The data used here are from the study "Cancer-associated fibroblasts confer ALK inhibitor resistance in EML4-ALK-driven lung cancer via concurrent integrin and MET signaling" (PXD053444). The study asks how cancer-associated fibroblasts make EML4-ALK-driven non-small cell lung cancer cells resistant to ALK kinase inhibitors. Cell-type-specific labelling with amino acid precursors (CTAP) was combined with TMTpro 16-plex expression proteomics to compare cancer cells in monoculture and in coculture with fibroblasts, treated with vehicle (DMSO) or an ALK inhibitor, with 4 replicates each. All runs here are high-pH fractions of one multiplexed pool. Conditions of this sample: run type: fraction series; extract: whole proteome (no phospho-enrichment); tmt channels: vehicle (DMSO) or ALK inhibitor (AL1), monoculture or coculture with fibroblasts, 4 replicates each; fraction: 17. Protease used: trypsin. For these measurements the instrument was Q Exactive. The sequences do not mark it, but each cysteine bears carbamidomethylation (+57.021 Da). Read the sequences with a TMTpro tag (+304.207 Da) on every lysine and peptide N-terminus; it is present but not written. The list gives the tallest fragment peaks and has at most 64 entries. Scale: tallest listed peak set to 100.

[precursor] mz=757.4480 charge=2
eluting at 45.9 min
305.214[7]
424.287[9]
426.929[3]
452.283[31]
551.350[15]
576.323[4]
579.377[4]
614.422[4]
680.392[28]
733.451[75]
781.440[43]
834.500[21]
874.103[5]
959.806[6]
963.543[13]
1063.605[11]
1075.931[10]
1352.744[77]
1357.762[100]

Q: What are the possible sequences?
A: FVETPGQK, 0.99

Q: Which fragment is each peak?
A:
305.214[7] whole tag
424.287[9] a1+
426.929[3] ?
452.283[31] b1+
551.350[15] b2+
576.323[4] ?
579.377[4] y2+
614.422[4] ?
680.392[28] b3+
733.451[75] y4+
781.440[43] b4+
834.500[21] y5+
874.103[5] ?
959.806[6] ?
963.543[13] y6+
1063.605[11] ?
1075.931[10] ?
1352.744[77] ?
1357.762[100] ?